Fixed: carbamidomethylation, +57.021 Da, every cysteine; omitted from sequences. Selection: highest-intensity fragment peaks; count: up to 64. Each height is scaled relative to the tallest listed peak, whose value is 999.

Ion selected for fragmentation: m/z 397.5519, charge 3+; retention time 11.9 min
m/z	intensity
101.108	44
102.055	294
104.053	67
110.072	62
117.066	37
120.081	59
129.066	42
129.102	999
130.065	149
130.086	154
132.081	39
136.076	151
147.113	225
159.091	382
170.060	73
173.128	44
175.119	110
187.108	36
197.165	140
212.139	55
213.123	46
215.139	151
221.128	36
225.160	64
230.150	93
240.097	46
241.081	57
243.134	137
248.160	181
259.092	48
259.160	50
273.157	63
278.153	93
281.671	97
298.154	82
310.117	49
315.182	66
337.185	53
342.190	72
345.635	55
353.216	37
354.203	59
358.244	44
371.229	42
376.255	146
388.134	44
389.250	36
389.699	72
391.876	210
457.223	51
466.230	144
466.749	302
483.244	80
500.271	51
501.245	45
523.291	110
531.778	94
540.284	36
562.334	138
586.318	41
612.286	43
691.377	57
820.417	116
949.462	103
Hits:
1) KIEEEWKTK [99%]
Chemical formula: C54H87N13O17; Monoisotopic mass: 1189.6343 Da; Mass error: -0.4 ppm; Explained intensity: 66%
Peaks accounted for: y1 +K at 147.113; y2 +T at 248.160; y3 +K at 376.255; y4 +W at 562.334; y4++ at 281.671; y5 +E at 691.377; y6 +E at 820.417; y7 +E at 949.462; y8++ +I at 531.778; b3 +KIE at 371.229; b4 +E at 500.271; y1-H2O at 129.102; y1-NH3 at 130.086; y2-H2O at 230.150; y3-H2O at 358.244; y4-NH3++ at 273.157; y5-H2O++ at 337.185; y7-H2O++ at 466.230; b2-NH3 at 225.160; b3-H2O at 353.216; b3-NH3 at 354.203; b4-NH3 at 483.244; b5-NH3 at 612.286; a1 at 101.108; prec-NH3+++ at 391.876; int. IE-CO at 215.139; int. EE-H2O at 241.081; int. IE at 243.134; int. EE at 259.092; int. WK at 315.182; int. EEE at 388.134; Imm-E at 102.055; Imm-W at 159.091

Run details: Sample from Homo sapiens. Sample details: material: ejaculated spermatozoa. Digestion enzyme: trypsin. Fragmentation type: HCD.